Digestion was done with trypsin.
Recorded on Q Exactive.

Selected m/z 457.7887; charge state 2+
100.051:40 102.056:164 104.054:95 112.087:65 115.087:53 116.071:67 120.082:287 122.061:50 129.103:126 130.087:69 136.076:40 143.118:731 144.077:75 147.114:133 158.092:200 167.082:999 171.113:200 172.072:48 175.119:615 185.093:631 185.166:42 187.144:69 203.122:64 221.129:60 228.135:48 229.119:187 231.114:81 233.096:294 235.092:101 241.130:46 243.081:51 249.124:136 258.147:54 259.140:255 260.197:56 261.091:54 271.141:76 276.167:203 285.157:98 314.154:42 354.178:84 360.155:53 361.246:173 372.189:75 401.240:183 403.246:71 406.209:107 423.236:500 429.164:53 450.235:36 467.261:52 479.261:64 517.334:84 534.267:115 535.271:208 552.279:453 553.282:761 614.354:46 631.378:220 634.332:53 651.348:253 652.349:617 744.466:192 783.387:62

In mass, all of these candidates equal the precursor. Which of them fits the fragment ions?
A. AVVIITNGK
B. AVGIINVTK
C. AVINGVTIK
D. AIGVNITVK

Choose C, AVINGVTIK.

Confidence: 99%
Annotation: 129.103 (y1-H2O) | 130.087 (y1-NH3) | 143.118 (a2) | 147.114 (y1) | 171.113 (b2) | 260.197 (y2) | 361.246 (y3) | 517.334 (y5) | 614.354 (y6-NH3) | 631.378 (y6) | 744.466 (y7)